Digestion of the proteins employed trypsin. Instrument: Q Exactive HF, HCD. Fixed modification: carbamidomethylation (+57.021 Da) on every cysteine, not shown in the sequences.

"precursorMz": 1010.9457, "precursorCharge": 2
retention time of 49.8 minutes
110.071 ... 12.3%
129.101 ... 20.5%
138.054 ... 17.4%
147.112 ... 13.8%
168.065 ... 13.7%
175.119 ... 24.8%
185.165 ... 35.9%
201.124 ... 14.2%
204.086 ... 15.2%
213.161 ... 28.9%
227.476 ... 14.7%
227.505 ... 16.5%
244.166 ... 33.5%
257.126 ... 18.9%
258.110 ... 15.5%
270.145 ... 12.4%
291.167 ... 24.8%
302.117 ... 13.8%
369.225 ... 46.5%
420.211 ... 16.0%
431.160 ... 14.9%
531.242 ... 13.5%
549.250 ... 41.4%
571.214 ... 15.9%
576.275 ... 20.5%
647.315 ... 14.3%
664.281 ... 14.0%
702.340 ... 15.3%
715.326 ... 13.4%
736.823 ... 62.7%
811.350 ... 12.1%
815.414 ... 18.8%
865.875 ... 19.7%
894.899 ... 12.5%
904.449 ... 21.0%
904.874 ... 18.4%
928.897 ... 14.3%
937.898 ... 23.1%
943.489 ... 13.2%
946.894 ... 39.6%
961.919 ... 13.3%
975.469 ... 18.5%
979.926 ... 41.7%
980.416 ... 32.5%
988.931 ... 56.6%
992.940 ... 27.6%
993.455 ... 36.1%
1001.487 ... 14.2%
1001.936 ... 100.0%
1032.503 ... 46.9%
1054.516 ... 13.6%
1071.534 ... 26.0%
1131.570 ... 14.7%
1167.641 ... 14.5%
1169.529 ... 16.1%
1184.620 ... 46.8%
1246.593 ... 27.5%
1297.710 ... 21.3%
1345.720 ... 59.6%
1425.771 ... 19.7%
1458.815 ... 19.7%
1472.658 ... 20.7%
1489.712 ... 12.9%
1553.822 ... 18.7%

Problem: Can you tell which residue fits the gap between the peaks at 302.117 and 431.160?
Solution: The spacing of 129.043 matches glutamate (E), whose residue mass is 129.043.

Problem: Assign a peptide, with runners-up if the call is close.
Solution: [+42.0106]-MQETGWDVGAGSLAGGAESR, 0.90

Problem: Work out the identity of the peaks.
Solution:
175.119,y1
576.275,y6
647.315,y7
904.449,y10
975.469,y11
1032.503,y12
1131.570,y13
1246.593,y14
1489.712,y16
302.117,b2
431.160,b3
1472.658,y16-NH3
571.214,b5-H2O
1001.936,precursor-H2O^2+
257.126,AGGA internal
258.110,GAE internal

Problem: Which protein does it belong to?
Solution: L antigen family member 3 (LAGE3, A0A3Q1ME46), residues 1 to 20.

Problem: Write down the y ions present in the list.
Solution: y1, y6, y7, y10, y11, y12, y13, y14 and y16.

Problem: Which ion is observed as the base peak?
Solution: You are looking at precursor-H2O^2+ at m/z 1001.936, which corresponds to the whole peptide after loss of water.

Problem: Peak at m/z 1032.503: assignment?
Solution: The peak at m/z 1032.503 is assigned to y12, which represents the last 12 residues (GAGSLAGGAESR), charge 1+.